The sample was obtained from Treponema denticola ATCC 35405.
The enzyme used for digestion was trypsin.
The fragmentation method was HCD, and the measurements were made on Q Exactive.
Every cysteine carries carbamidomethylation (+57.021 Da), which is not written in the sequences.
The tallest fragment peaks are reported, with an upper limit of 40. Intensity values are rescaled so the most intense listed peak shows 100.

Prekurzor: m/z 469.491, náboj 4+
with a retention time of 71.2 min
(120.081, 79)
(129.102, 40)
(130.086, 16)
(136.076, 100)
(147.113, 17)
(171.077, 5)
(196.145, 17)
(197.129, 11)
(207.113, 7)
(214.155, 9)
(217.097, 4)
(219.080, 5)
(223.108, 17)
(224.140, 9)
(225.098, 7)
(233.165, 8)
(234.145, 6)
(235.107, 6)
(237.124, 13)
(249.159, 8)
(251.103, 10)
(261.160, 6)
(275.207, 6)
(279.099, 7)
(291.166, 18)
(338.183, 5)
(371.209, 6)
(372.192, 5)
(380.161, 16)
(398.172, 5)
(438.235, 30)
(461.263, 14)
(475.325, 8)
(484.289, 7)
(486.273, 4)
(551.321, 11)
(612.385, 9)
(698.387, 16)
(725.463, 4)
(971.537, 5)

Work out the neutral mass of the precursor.
The neutral mass is 1873.935 Da, from (m/z − 1.00728) × 4.

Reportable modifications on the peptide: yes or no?
No, nothing to report.

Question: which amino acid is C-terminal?
Lysine, K.

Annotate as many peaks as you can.
136.076 is imm(Y) | 120.081 is imm(F) | 129.102 is y1-H2O | 223.108 is internal SY-CO | 147.113 is y1 | 130.086 is y1-NH3 | 380.161 is b3-H2O | 251.103 is internal SY | 612.385 is y5 | 475.325 is y4 | 207.113 is a2 | 225.098 is internal HS | 279.099 is internal YD | 235.107 is b2 | 275.207 is y2 | 398.172 is b3 | 338.183 is internal LHS | 971.537 is y8 | 486.273 is y8++ | 725.463 is y6 | 217.097 is b2-H2O

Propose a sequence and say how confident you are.
* FSYLETYDMLHSLKK, confident

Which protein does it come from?
Pyruvate ferredoxin/flavodoxin oxidoreductase family protein (TDE_0665, Q73PY0), residues 500 to 514.

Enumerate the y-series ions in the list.
y1, y2, y4, y5, y6 and y8.